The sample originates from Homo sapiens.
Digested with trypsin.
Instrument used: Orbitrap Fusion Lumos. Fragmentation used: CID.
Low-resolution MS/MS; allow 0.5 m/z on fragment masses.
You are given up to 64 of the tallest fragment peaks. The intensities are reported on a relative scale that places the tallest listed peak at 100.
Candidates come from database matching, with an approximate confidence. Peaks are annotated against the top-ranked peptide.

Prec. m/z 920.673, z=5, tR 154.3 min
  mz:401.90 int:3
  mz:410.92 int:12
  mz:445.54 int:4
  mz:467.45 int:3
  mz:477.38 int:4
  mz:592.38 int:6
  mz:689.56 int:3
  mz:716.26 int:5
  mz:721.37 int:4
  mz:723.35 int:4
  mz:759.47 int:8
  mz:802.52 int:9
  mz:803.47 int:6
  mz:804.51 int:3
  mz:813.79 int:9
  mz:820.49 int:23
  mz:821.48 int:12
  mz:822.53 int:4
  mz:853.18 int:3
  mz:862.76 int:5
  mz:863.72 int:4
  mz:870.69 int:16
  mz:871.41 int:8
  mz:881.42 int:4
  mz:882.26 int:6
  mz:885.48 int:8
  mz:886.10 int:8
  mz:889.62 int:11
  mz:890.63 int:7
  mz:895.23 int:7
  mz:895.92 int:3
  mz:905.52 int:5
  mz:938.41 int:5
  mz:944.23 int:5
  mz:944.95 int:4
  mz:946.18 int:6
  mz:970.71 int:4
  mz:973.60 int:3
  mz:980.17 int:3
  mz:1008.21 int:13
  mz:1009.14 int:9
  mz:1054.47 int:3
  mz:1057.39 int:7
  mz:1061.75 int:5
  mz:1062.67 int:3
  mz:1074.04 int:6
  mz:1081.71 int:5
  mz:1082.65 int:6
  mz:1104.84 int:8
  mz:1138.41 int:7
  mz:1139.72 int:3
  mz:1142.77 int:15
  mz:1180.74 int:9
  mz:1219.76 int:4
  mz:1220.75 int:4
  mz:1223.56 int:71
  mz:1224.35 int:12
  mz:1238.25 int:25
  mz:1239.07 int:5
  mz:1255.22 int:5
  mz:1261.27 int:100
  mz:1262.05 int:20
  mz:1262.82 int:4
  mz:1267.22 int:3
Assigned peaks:
  410.92 y5^2
  477.38 y2
  592.38 y3
  689.56 b5
  723.35 y4
  802.52 b6
  820.49 y5
  821.48 y5 13C
  870.69 y13^2
  889.62 b7
  890.63 b7 13C
  1008.21 y16^2
  1081.71 y17^2
  1180.74 y8-NH3
Rank 1: (tmt)-VFVGGLSPDTSEEQIK(tmt)EYFGAFGEIENIELPMDTK(tmt) and a sodium ion in place of a proton (+21.982 Da), position not fixed by the fragments
Posterior probability: 0.40
Other contenders: something unlisted, 0.60
Observed mass: 4598.329 Da